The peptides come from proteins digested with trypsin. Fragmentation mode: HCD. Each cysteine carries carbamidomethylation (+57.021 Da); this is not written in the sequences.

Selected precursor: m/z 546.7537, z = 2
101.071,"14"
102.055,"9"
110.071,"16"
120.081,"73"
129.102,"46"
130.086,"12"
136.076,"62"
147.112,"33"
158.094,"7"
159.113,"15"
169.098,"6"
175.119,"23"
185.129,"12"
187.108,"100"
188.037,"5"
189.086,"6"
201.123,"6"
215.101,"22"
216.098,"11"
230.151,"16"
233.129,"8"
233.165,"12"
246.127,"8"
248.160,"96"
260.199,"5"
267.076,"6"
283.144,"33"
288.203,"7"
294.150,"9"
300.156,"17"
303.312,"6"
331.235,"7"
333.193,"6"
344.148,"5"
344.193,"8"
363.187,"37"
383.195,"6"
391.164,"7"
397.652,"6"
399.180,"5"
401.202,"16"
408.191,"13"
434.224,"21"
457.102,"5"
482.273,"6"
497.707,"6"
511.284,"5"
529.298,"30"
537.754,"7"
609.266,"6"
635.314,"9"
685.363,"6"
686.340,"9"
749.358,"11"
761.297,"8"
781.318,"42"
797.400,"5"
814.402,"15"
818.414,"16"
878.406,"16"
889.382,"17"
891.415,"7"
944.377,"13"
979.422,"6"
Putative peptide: DVENNLNM[Oxidation]K
ID confidence: almost certain
Formula: C43H73N13O18S | Calculated monoisotopic mass: 1091.4917 Da | Mass error: +1.0 ppm | Explained intensity: 32% | Bonds covered: 6 of 8 | Precursor neutral mass: 1091.493 Da | Residues whose order the peaks leave open: D1-V2, N5-L6
Assigned peaks: imm(E) = 102.055; y1-H2O = 129.102; y1-NH3 = 130.086; y1 = 147.112; a2 = 187.108; b2 = 215.101; y2-CH4SO = 230.151; y2 = 294.150; b3 = 344.148; y3-CH4SO = 344.193; y3-NH3 = 391.164; y3 = 408.191; prec-H2O(2+) = 537.754; y5 = 635.314; y6-CH4SO = 685.363; y6 = 749.358; y7-CH4SO = 814.402; y7 = 878.406